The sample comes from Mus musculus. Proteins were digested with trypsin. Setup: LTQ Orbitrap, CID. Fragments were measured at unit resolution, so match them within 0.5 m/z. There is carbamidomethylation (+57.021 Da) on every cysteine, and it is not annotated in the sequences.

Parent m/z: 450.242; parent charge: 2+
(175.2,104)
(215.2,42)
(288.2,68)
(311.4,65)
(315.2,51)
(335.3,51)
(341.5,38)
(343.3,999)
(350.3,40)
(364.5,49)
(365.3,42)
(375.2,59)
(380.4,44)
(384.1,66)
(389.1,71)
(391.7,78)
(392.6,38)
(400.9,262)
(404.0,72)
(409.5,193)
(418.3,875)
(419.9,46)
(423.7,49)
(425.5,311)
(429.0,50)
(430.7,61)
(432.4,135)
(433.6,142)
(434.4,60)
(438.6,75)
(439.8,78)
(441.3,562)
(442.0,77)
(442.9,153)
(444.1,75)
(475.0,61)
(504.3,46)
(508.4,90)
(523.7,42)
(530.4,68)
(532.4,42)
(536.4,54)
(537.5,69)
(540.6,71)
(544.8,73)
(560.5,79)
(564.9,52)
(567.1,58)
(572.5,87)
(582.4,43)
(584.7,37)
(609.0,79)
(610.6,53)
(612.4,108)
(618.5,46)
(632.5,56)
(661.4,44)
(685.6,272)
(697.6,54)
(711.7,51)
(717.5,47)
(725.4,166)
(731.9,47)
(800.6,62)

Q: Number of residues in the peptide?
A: It contains 7 residues.

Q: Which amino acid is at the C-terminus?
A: R, that is, arginine.

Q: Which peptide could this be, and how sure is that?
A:
1) VDLM[+15.9949]HLR, probability 0.99

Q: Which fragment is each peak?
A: y1 = 175.2; y2 = 288.2; y3 = 425.5; y4 = 572.5; y5 = 685.6; y5^2 = 343.3; y6 = 800.6; y6^2 = 400.9; b2 = 215.2; b5 = 612.4; b6 = 725.4; parent-18^2 = 441.3

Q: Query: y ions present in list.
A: y1, y2, y3, y4, y5 and y6.

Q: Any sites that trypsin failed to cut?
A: There are none.

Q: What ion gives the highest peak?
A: The peak at m/z 343.3 comes from y5^2, that is, the last 5 residues (LMHLR), charge 2+.